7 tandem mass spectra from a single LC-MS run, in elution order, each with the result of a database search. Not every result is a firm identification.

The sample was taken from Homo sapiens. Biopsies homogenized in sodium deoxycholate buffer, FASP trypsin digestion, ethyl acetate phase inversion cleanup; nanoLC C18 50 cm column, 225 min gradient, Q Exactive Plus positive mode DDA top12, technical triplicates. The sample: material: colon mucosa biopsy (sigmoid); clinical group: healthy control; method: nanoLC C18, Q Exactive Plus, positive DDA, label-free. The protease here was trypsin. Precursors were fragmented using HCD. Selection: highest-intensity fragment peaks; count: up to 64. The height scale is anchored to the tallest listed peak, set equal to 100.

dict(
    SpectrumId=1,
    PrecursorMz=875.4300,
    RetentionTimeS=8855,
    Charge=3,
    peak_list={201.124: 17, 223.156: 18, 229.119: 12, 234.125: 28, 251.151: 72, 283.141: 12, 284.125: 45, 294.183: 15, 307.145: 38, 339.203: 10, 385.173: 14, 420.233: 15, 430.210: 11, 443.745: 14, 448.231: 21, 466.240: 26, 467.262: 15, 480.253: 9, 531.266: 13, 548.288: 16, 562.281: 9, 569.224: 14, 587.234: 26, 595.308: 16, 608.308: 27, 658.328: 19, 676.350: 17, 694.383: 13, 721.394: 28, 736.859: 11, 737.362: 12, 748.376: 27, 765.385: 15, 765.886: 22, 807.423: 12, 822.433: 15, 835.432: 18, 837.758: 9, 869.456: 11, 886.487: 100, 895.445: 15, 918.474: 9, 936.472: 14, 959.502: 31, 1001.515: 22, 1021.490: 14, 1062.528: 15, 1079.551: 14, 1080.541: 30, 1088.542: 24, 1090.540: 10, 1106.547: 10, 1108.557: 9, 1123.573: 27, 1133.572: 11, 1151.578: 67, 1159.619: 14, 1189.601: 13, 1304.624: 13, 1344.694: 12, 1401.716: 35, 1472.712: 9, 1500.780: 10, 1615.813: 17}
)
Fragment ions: 294.18 (y2 +FK), 595.31 (y5 +TEA), 694.38 (y6 +V), 822.43 (y7 +Q), 959.50 (y8 +H), 480.25 (y8²⁺), 1159.62 (y10 +TV), 1344.69 (y13 +GGA), 1401.72 (y14 +G), 1500.78 (y15 +V), 1615.81 (y16 +D), 1079.55 (y21²⁺), 251.15 (b2 +LH), 466.24 (b5 +GGT), 748.38 (b8 +PAN), 895.45 (b9 +F), 448.23 (b9²⁺), 1123.57 (b11 +LD), 562.28 (b11²⁺), 1106.55 (b11-NH3), 223.16 (a2), 283.14 (int. PAN), 430.21 (int. PANF)
Possible identities:
  LHGGTPANFLDVGGGATVHQVTEAFK at M+1: 90%
Modifications: none
Formula: C117H179N33O36
From protein: Succinate--CoA ligase [ADP-forming] subunit beta, mitochondrial (SUCLA2, Q9P2R7)
Location: 337-362
Taxon: Homo sapiens
Apparently also in the isolation window: DIIEHLNTSGAPADTSDPLQQIC(cam)K, 3+, precursor 875.09. Ions: 229.12 (b2), 307.15 (y2), 548.29 (y4), 608.31 (b5), 676.35 (y5), 721.39 (b6), 835.43 (b7), 886.49 (y7), 1001.52 (y8), 1080.54 (b10), 1088.54 (y9), 1151.58 (b11), 1304.62 (y11), 1472.71 (y13)

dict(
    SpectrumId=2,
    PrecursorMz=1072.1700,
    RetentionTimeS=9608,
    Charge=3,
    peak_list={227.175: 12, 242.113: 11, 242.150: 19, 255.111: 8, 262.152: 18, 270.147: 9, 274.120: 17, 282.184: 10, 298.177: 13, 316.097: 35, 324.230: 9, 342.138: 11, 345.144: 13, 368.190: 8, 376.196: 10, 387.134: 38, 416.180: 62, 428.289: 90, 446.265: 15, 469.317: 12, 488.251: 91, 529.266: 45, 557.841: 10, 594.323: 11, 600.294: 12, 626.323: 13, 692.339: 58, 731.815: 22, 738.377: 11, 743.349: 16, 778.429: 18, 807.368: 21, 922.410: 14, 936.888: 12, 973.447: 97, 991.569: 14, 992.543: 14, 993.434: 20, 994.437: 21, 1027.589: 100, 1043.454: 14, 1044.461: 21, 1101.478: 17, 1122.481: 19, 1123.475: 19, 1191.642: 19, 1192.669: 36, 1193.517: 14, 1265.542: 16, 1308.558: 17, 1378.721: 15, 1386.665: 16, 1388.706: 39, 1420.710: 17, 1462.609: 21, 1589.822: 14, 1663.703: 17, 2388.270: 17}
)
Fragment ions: 262.15 (y2 +SR), 488.25 (y4 +PE), 692.34 (y6 +GF), 807.37 (y7 +D), 922.41 (y8 +D), 993.43 (y9 +A), 1122.48 (y10 +E), 1193.52 (y11 +A), 1308.56 (y12 +D), 1462.61 (y14 +PG), 731.82 (y14²⁺), 1663.70 (y17 +GSG), 529.27 (b5), 1420.71 (b14-H2O), 242.11 (int. SGP), 994.44 (y9+i), 1123.48 (y10+i)
Possible identities:
  SQ(deam)LQALHIGLDSSSIGSGPGDAEADDGFPESR: 55%
  SQLQ(deam)ALHIGLDSSSIGSGPGDAEADDGFPESR: 20%
  SQLQALHIGLDSSSIGSGPGDAEADDGFPESR at M+1: 10%
From protein: Rho-associated protein kinase 2 (ROCK2, O75116)
Location: 1121-1152
Taxon: Homo sapiens

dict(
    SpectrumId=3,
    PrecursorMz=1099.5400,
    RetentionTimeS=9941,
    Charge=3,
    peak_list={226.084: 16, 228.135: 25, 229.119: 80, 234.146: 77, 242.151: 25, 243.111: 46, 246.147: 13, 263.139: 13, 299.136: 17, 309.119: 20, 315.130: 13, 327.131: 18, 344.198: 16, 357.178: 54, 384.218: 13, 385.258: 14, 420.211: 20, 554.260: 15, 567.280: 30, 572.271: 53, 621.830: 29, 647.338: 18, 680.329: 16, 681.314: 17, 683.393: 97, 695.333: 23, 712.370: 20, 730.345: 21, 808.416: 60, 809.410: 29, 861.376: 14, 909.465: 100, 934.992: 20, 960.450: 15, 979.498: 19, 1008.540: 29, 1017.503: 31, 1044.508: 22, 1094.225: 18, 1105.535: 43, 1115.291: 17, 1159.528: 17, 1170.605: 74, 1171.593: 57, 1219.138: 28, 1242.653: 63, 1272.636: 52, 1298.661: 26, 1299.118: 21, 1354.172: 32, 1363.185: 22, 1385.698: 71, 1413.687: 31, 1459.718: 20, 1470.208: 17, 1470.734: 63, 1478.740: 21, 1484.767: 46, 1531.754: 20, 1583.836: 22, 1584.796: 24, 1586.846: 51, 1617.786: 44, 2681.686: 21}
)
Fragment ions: 234.15 (y2 +SK), 420.21 (y4 +AD), 567.28 (y5 +F), 695.33 (y6 +Q), 808.42 (y7 +L), 909.47 (y8 +T), 1008.54 (y9 +V), 1242.65 (y11 +PH), 621.83 (y11²⁺), 1459.72 (y13 +GC(cam)), 730.35 (y13²⁺), 1617.79 (y15 +SA), 1105.54 (y20²⁺), 1298.66 (y23²⁺ +C(cam)LL), 1470.21 (y26²⁺ +NTQ), 229.12 (b2 +DI), 357.18 (b3 +Q), 572.27 (b5 +NT), 1531.75 (b27²⁺), 1354.17 (y24-NH3²⁺), 554.26 (b5-H2O), 228.14 (int. LN), 242.15 (int. IQ), 243.11 (int. QN)
Possible identities:
  DIQNTQC(cam)LLNVEHLSAGC(cam)PHVTLQFADSK at M+1: 85%
  none of these: 15%
Modifications: carbamidomethylation on C7 and carbamidomethylation on C18
Formula: C140H223N41O47S2
From protein: Staphylococcal nuclease domain-containing protein 1 (SND1, Q7KZF4)
Location: 820-848
Taxon: Homo sapiens

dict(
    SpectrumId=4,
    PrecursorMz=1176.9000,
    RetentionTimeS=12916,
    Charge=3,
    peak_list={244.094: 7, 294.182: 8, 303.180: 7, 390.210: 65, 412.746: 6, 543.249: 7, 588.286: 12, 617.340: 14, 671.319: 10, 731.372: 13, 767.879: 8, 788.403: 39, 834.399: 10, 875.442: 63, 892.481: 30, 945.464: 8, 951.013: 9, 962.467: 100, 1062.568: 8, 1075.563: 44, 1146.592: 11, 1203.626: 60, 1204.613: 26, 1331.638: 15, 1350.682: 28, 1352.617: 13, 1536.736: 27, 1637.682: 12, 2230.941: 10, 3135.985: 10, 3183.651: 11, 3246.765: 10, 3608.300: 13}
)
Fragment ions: 303.18 (y2 +QR), 390.21 (y3 +S), 617.34 (y6 +GAV), 731.37 (y7 +N), 788.40 (y8 +G), 875.44 (y9 +S), 962.47 (y10 +S), 1075.56 (y11 +L), 1146.59 (y12 +A), 1203.63 (y13 +G), 1350.68 (y14 +F), 1536.74 (y16 +DA), 588.29 (b6), 1352.62 (b13), 671.32 (b7-H2O), 244.09 (int. DQ)
Possible identities:
  MTGGLQTYASDQVQNN(deam)GLIDAFGALSSGNGAVSQR: 65%
  MTGGLQTYASDQVQN(deam)NGLIDAFGALSSGNGAVSQR: 10%
  MTGGLQTYASDQVQ(deam)NNGLIDAFGALSSGNGAVSQR: 5%
  none of these: 20%
The doubt is over which residue is modified.
From protein: Calcium-activated chloride channel regulator 1 (CLCA1, A8K7I4)
Location: 451-485
Taxon: Homo sapiens

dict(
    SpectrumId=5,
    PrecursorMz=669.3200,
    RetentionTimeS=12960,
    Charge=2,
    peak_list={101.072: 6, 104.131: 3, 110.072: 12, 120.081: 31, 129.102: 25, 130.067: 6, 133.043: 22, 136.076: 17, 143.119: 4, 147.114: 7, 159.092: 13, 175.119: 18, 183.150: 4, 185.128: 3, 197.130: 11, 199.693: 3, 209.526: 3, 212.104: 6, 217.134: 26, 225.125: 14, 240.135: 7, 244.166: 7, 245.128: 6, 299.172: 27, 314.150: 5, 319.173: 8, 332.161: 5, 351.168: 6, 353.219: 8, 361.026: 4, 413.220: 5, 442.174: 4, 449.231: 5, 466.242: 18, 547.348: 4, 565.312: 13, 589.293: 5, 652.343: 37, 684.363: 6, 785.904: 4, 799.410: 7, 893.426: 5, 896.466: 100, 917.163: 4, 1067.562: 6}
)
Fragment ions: 175.12 (y1 +R), 319.17 (y3 +GS), 466.24 (y4 +F), 565.31 (y5 +V), 652.34 (y6 +S), 799.41 (y7 +F), 896.47 (y8 +P), 225.13 (b2 +(pyro)-QL), 442.17 (b4 +GC(cam)), 245.13 (y2-NH3), 197.13 (a2), 314.15 (int. PFS-H2O), 332.16 (int. PFS), 101.07 (imm(Q)), 120.08 (imm(F)), 133.04 (imm(C(cam)))
Possible identities:
  (pyro)-QLGC(cam)PFSVFGSR: 99%
Modifications: cyclisation to pyroglutamate on the N-terminus and carbamidomethylation on C4
Formula: C60H88N16O17S
From protein: Scavenger receptor cysteine-rich type 1 protein M160 (CD163L1, Q9NR16)
Location: 409-420
Taxon: Homo sapiens

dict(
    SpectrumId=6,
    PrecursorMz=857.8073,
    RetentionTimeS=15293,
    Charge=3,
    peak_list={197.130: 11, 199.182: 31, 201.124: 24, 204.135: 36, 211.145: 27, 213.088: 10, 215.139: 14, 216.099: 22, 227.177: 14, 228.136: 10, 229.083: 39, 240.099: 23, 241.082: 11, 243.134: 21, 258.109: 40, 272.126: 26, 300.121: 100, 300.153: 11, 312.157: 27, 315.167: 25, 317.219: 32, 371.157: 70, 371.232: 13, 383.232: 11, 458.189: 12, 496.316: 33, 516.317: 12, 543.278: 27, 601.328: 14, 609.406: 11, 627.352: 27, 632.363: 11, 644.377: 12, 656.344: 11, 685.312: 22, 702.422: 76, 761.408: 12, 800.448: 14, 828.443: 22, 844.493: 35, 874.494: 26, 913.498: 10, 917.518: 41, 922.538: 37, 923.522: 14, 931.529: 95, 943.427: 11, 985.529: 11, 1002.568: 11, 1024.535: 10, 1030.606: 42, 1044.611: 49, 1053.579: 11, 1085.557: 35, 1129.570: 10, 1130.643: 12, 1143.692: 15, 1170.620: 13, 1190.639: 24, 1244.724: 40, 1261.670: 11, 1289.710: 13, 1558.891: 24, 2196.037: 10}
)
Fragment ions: 516.32 (y4), 644.38 (y5 +Q), 844.49 (y7 +SL), 931.53 (y8 +S), 1044.61 (y9 +I), 1244.72 (y11 +SL), 601.33 (b5), 828.44 (b7 +QV), 1085.56 (b9 +QE), 543.28 (b9²⁺), 371.23 (y3-NH3), 627.35 (y5-NH3)
Possible identities:
  TKLEEQVQELESLISSLQQQLK: 90%
Modifications: none
Formula: C111H191N29O40
From protein: A-kinase anchor protein 9 (AKAP9, Q99996)
Location: 1334-1355
Taxon: Homo sapiens
Apparently also in the isolation window: LPLTALAQNMQEASTQLEDSLLGK, 3+, precursor 857.79. Ions: 204.14 (y2), 211.15 (b2), 317.22 (y3), 496.32 (b5), 632.36 (y6), 761.41 (y7), 874.49 (y8), 922.54 (b9), 1053.58 (b10), 1190.64 (y11), 1261.67 (y12)

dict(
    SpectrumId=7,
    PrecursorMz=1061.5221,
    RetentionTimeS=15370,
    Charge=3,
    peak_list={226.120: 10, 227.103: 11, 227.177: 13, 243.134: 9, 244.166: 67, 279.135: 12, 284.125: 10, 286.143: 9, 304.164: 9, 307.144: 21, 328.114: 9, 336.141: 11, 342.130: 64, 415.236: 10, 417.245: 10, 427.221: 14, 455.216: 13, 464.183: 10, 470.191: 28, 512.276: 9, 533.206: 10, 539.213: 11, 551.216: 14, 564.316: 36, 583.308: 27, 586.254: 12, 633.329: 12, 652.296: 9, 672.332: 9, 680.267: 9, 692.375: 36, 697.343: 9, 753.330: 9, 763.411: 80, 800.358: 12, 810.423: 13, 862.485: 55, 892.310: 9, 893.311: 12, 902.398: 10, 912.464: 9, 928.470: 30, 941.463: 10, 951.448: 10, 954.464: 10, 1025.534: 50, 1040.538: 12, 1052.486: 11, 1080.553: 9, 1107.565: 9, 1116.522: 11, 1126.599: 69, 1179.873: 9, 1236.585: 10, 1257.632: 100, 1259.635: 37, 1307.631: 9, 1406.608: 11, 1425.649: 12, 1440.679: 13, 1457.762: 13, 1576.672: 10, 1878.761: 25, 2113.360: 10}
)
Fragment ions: 304.16 (y2 +ER), 417.25 (y3 +L), 564.32 (y4 +F), 692.38 (y5 +Q), 763.41 (y6 +A), 862.49 (y7 +V), 1025.53 (y8 +Y), 1126.60 (y9 +T), 1257.63 (y10 +M), 1457.76 (y12 +SI), 227.18 (b2 +LL), 697.34 (b6), 810.42 (b7 +I), 941.46 (b8 +M), 1040.54 (b9 +V), 227.10 (int. EP), 243.13 (int. LE), 342.13 (int. PED), 455.22 (int. PEDI), 470.19 (int. PDEQ), 586.25 (int. PEDIM)
Possible identities:
  LLEPEDIMVDTPDEQSIMTYVAQFLER: 99%
Modifications: none
Formula: C140H220N32O48S2
From protein: Calmin (CLMN, Q96JQ2)
Location: 263-289
Taxon: Homo sapiens